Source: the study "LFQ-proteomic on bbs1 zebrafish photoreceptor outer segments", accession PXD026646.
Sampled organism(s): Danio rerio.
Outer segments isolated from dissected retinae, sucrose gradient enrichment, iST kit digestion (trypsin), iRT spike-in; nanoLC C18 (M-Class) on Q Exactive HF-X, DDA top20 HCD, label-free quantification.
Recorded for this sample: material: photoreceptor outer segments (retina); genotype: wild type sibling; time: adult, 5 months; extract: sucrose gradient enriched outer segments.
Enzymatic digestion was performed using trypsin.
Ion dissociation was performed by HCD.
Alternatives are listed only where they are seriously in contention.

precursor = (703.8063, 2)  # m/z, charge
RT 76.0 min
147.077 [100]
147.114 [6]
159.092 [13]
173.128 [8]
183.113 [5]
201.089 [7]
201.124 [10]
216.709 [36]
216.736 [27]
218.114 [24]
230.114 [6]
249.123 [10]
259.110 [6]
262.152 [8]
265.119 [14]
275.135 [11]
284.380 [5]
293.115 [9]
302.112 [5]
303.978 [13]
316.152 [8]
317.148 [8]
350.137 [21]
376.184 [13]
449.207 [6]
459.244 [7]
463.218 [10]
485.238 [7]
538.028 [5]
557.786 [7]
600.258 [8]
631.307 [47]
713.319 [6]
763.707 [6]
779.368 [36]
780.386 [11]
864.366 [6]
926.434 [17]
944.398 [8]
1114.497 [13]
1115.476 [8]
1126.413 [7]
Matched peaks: 262.152: y2 +SR; 779.368: y7; 926.434: y8 +F; 1114.497: y10 +GM; 293.115: b2 +YE; 350.137: b3 +G; 265.119: a2
Candidates, best first:
1. YEGMFPAFSDSR: high, 90%
Modifications: none | Bonds covered: 5 of 11 | Source protein: Zgc:112161 (napba, Q502J1) | Location: 228-239 | Protein's organism: Danio rerio | Order not fixed by the main ion series: Y1-E2, P6-D10, S11-R12